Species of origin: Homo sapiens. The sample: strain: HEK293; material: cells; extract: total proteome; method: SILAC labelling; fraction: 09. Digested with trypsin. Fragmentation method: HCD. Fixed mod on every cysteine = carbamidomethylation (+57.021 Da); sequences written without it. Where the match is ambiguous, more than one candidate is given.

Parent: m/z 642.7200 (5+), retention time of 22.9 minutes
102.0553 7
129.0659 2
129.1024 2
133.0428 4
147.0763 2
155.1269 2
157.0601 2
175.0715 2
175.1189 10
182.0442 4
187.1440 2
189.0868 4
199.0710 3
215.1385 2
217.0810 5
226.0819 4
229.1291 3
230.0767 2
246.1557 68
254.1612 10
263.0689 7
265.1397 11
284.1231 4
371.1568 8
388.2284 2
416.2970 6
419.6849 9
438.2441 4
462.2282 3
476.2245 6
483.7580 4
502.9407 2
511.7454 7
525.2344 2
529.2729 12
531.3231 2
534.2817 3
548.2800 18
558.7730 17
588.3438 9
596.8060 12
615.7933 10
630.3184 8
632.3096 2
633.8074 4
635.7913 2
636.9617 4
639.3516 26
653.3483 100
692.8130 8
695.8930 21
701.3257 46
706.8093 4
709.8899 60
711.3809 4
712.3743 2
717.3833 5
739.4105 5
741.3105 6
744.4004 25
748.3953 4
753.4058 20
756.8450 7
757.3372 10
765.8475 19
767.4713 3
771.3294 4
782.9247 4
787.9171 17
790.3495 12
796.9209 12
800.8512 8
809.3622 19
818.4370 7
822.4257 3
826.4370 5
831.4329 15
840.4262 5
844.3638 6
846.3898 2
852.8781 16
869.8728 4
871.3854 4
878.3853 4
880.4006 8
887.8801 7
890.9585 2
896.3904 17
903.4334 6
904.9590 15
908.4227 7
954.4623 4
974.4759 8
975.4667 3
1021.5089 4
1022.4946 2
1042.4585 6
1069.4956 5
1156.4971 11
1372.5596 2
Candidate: PRPSPSSTREPLLSSSENGNGGRETSPADAR - 90%
Modified residues: none; Molecular formula: C129H213N45O51; Monoisotopic mass: 3208.5457 Da; Bonds covered: 17 of 30; Species: Homo sapiens; Order taken from the database: P1-R2, P3-S4, P5-R9, N18-G19, G21-R23, E24-S26, P27-D29
Ion assignments: y1 +R = 175.12; y2 +A = 246.16; y5 +PAD = 529.27; y5++ = 265.14; y8 +ETS = 846.39; y11++ +GGR = 558.77; y12++ +N = 615.79; y14++ +NG = 701.33; y15++ +E = 765.85; y16++ +S = 809.36; y17++ +S = 852.88; y18++ +S = 896.39; b2 +PR = 254.16; b4 +PS = 438.24; b9++ = 483.76; b10++ +E = 548.28; b11++ +P = 596.81; b12++ +L = 653.35; b13++ +L = 709.89; b14++ +S = 753.41; b15++ +S = 796.92; b17++ +SE = 904.96; y2-NH3 = 229.13; y13-NH3++ = 635.79; y14-NH3++ = 692.81; y15-H2O++ = 756.85; y15-NH3++ = 757.34; y16-NH3++ = 800.85; y17-NH3++ = 844.36; y18-NH3++ = 887.88; b14-H2O++ = 744.40; b15-H2O++ = 787.92; b16-H2O++ = 831.43; int SS-CO = 147.08; int SS-H2O = 157.06; int SS = 175.07; int ST = 189.09; int SE-H2O = 199.07; int SE = 217.08; int PAD = 284.12; int SPAD = 371.16; E immonium = 102.06